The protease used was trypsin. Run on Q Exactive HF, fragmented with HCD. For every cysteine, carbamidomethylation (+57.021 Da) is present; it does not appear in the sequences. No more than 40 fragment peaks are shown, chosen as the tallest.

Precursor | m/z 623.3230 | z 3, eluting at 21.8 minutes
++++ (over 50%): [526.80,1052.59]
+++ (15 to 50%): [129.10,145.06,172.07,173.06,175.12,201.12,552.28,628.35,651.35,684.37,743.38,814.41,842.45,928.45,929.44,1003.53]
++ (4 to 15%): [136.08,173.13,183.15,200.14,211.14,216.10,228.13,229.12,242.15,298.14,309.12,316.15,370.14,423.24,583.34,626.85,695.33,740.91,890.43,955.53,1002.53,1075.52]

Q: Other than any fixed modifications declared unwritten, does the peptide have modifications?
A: Yes: carbamylation on the N-terminus.

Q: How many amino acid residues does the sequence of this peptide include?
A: Peptide length = 16 residues.

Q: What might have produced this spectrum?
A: (+43.01)-ETNLDSLPLVDTHSKR
Confidence: 0.85
Could also be: something else - 0.15

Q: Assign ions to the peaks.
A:
y(1) +R	175.12
y(5)	628.35
y(6) +D	743.38
y(7) +V	842.45
y(8) +L	955.53
y(9) +P	1052.59
y(9)^2	526.80
y(10)^2 +L	583.34
y(11)^2 +S	626.85
y(12)^2 +D	684.37
y(13)^2 +L	740.91
b(1) +(+43.01)-E	173.06
b(3)-H2O	370.14
a(1)	145.06
SL-CO internal	173.13
LP-CO internal	183.15
NL-CO internal	200.14
SL internal	201.12
LP internal	211.14
TN internal	216.10
NL internal	228.13
LD internal	229.12
LDS-H2O internal	298.14
LDS internal	316.15

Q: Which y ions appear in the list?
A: y1, y5, y6, y7, y8, y9, y10, y11, y12 and y13.

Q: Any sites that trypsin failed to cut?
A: Number missed: 1, directly after K15.